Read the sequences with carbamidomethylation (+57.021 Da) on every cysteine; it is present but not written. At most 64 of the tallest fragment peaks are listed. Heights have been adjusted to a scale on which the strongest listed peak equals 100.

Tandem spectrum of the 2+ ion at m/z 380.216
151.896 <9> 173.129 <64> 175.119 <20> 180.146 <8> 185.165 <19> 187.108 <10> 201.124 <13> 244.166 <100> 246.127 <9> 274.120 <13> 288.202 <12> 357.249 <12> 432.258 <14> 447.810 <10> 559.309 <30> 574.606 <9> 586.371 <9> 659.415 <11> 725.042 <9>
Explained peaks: y2 +PK 244.166, y3 +L 357.249, y5 +DS 559.309, b2 +SL 201.124, a2 173.129
Likeliest peptide: SLDSLPK, 80%
Precursor neutral mass: 758.417 Da

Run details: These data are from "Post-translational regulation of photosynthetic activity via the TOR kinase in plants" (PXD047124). This one is from Nicotiana benthamiana. Conditions of this sample: material: leaf; treatment: biotin labelling; extract: streptavidin enrichment of biotinylated proteins. Proteins were cut into peptides with trypsin. Setup: Q Exactive, HCD.